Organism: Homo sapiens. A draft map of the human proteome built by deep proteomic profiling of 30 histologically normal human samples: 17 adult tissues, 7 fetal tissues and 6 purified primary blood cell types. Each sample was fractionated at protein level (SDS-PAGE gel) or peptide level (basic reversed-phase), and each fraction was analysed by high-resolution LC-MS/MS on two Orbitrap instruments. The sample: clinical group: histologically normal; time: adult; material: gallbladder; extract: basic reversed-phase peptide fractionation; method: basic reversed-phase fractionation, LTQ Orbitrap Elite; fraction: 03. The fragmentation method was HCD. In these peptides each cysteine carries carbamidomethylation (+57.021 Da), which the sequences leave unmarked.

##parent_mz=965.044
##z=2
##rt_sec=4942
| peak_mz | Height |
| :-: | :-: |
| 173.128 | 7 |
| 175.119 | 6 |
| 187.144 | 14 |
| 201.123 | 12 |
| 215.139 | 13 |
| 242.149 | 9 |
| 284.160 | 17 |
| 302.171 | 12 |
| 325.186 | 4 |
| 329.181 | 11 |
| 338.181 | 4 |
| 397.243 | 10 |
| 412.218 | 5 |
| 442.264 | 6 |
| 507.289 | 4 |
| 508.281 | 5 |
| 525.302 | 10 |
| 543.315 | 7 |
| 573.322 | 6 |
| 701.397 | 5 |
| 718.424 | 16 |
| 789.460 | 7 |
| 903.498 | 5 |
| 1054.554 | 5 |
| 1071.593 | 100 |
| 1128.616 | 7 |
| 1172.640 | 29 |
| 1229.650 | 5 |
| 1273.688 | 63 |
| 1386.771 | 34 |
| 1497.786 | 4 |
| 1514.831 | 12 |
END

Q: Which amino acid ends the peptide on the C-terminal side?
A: Arginine (R)

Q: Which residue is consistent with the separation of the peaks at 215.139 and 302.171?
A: Spacing 87.032 -> serine (S), residue mass 87.032.

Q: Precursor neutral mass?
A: The m/z less the proton mass (1.00728), all multiplied by 2, is 1928.073 Da.

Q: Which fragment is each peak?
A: 175.119 y1 +R, 338.181 y2 +Y, 718.424 y6, 789.460 y7 +A, 903.498 y8 +N, 1071.593 y10 +PA, 1172.640 y11 +T, 1273.688 y12 +T, 1386.771 y13 +L, 1514.831 y14 +Q, 215.139 b2 +TL, 302.171 b3 +S, 543.315 b5 +LQ, 701.397 y6-NH3, 284.160 b3-H2O, 397.243 b4-H2O, 525.302 b5-H2O, 187.144 a2, 173.128 int LS-CO, 201.123 int LS, 242.149 int LQ, 329.181 int SLQ, 442.264 int LSLQ

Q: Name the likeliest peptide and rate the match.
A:
  TLSLQLTTPANAPIGLYR (prob. 99%)

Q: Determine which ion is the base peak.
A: m/z 1071.593 is assigned as y10, that is, the last 10 residues (PANAPIGLYR), charge 1+.

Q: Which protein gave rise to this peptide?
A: Protein-glutamine gamma-glutamyltransferase 2 (TGM2, P21980), residues 99 to 116.

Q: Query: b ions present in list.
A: b2, b3 and b5.